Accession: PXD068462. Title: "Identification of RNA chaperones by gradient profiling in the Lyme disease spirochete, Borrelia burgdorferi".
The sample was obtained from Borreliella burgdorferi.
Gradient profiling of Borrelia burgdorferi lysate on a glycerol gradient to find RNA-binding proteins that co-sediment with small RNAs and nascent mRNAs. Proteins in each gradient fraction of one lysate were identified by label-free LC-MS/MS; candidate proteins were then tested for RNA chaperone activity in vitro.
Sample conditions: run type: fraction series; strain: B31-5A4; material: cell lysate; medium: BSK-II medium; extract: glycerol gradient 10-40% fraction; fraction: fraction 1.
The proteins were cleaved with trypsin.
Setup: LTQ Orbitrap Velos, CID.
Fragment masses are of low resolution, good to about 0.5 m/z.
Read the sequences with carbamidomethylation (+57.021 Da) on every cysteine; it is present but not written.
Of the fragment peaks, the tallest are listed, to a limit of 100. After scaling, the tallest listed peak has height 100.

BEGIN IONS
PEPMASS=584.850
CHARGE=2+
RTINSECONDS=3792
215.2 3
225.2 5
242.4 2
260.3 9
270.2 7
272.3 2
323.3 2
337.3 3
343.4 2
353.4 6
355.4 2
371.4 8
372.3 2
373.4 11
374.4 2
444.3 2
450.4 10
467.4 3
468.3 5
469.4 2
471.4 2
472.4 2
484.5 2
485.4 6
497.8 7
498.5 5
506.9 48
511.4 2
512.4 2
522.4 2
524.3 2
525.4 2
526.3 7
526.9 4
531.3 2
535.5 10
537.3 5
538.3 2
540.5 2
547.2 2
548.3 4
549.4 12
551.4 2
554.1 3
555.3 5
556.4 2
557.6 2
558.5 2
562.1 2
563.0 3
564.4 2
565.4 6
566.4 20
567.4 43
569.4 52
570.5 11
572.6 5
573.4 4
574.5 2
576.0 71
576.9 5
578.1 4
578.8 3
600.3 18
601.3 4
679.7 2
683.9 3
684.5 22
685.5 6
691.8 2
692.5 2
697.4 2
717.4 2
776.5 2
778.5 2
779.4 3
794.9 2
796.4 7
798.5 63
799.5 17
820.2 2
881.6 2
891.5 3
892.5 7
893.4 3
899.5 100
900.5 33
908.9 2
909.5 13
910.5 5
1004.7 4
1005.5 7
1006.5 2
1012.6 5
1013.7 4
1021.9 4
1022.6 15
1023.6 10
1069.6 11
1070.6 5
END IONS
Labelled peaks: y2 = 260.3, b3 = 270.2, y3-H2O = 355.4, b4 = 371.4, b4 isotope = 372.3, y3 = 373.4, y3 isotope = 374.4, y8(2+) = 450.4, b5-H2O = 467.4, b5-NH3 = 468.3, b5-NH3 isotope = 469.4, b5 = 485.4, y9(2+) = 506.9, y10(2+) = 535.5, y5 = 569.4, y5 isotope = 570.5, precursor-H2O(2+) = 576.0, b6 = 600.3, b6 isotope = 601.3, y6 = 684.5, y6 isotope = 685.5, b7 = 697.4, b8-NH3 = 779.4, b8 = 796.4, y7 = 798.5, y7 isotope = 799.5, b9-H2O = 891.5, b9-NH3 = 892.5, b9-NH3 isotope = 893.4, y8 = 899.5, y8 isotope = 900.5, b9 = 909.5, b9 isotope = 910.5, b10-H2O = 1004.7, b10-NH3 = 1005.5, b10-NH3 isotope = 1006.5, y9 = 1012.6, y9 isotope = 1013.7, b10 = 1022.6, b10 isotope = 1023.6, y10 = 1069.6, y10 isotope = 1070.6
Interpretation: VGITNDPVLLK (prob. 99%)
Mods: none; Matched intensity: 73%; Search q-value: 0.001; Species: Borreliella burgdorferi; Measured neutral mass: 1167.685 Da; Order not shown by the fragments: none